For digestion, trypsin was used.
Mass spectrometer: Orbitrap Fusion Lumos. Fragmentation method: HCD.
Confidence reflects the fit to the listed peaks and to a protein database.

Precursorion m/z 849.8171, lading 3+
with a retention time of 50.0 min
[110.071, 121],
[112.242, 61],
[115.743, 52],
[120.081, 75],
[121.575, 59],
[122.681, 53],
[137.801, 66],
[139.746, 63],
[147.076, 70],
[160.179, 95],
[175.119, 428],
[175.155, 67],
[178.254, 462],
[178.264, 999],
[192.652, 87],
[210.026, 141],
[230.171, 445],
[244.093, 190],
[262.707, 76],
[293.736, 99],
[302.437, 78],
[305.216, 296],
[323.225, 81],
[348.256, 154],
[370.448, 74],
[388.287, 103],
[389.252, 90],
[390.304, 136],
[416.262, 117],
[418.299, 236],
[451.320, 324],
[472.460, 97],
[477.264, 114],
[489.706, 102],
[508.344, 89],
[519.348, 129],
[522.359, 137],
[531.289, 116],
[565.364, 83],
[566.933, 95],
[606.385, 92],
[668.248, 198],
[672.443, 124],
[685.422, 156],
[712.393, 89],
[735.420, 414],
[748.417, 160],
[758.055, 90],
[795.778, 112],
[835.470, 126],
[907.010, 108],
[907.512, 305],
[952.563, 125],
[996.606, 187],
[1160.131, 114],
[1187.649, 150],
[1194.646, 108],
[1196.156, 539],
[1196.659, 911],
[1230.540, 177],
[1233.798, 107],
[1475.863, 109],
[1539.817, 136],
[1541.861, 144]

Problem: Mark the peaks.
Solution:
ion	m/z
y(1)	175.119
y(3)	389.252
y(6)	672.443
y(8)	1233.798
y(13)(2+)	907.010
b(1)	418.299
b(2)	519.348
b(3)	606.385
b(4)	735.420
a(1)	390.304
H immonium	110.071
tag ion	305.216

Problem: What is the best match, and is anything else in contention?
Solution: (tmtpro)-LTSEPHTEDK(tmtpro)EALVTIR (99%)

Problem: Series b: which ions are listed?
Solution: b1, b2, b3 and b4.

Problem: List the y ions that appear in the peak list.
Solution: y1, y3, y6, y8 and y13.

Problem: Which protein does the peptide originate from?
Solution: Ataxin-10 (Atxn10, P28658), residues 289 to 305.